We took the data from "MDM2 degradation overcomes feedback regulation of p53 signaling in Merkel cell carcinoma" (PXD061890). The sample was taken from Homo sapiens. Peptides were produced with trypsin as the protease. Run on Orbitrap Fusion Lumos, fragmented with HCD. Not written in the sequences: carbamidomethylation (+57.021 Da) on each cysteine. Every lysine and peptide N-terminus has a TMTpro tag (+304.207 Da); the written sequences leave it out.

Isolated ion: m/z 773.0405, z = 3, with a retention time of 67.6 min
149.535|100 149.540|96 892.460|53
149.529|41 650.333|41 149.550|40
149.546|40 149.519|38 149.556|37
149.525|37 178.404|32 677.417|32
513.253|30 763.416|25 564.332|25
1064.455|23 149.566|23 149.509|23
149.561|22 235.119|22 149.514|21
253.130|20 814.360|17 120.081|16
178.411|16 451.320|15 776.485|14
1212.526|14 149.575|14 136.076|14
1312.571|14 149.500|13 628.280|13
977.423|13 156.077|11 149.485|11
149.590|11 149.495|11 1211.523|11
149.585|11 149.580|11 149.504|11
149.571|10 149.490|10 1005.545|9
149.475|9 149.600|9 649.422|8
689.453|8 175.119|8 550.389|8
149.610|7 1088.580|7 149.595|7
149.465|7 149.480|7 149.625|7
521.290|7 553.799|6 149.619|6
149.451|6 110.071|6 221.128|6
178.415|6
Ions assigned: 110.071 is imm H, 120.081 is imm F, 136.076 is imm Y, 175.119 is y1, 513.253 is y5, 521.290 is b2, 628.280 is y6, 650.333 is b3, 763.416 is b4, 814.360 is y7, 892.460 is b5, 977.423 is y8, 1005.545 is b6, 1064.455 is y9, 1088.580 is b7-H2O, 1211.523 is y10, 1212.526 is y10 isotope, 1312.571 is y11
Sequence: SEEIEITFSYWDGSGHR (99%)
Modified residues: only the fixed ones; Matched intensity: 26%; Backbone bonds with an ion: 12 of 16; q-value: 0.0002; From protein: Protein FAM50A (FAM50A, Q14320); Protein's organism: Homo sapiens; Order not fixed by the main ion series: S1-E2, G13-H16